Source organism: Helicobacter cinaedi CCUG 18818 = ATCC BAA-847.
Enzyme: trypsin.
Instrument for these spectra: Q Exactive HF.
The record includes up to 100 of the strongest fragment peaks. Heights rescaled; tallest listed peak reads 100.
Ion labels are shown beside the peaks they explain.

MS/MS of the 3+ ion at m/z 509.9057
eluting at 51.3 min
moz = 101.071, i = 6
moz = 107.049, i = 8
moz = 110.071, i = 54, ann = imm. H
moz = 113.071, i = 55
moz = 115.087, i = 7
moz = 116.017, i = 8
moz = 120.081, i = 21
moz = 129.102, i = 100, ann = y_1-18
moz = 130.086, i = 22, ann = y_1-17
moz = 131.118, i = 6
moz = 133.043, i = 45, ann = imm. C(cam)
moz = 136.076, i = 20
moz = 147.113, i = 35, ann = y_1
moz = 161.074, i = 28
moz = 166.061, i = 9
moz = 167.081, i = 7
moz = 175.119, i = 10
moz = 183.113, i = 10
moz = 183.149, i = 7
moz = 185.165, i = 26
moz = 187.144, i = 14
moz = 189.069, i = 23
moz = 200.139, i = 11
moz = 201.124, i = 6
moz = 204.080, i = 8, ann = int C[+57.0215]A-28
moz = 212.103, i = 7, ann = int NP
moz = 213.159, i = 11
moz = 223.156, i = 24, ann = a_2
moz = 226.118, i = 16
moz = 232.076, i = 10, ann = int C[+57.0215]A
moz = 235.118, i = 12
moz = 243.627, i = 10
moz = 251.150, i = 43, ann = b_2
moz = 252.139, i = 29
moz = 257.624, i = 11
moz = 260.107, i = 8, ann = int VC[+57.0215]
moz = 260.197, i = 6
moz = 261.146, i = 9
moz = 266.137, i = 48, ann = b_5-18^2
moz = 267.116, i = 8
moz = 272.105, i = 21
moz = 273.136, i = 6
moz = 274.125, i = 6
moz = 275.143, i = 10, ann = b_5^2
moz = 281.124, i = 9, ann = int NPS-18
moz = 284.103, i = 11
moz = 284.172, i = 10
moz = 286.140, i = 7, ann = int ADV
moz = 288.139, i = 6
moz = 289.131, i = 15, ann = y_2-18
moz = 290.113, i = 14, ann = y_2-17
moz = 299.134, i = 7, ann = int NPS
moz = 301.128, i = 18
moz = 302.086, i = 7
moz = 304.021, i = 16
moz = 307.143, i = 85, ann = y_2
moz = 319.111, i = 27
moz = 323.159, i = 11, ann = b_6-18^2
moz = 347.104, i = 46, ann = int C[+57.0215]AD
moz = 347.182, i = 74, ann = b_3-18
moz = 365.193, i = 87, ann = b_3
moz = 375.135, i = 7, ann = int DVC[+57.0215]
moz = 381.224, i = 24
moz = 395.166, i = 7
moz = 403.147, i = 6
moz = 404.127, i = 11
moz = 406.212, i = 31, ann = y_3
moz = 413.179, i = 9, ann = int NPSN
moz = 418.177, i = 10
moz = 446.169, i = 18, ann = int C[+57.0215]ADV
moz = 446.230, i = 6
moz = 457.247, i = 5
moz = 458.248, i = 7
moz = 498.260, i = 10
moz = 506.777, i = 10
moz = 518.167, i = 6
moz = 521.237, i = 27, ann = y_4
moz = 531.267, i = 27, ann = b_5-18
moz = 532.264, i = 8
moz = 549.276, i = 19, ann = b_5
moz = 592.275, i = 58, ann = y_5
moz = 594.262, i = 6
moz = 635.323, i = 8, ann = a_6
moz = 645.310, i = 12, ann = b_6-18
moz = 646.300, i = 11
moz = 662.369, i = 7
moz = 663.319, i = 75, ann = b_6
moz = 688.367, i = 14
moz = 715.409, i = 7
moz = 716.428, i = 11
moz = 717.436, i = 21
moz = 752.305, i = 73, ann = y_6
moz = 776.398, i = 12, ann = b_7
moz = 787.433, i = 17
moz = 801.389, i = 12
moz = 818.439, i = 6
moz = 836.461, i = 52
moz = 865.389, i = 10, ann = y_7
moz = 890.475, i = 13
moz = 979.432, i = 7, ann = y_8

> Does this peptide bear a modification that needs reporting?
Yes. Reportable: carbamidomethylation on C8 and carbamidomethylation on C12.

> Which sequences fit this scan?
HINPSNIC[+57.0215]ADVC[+57.0215]K
Confidence in the match: firm, 99%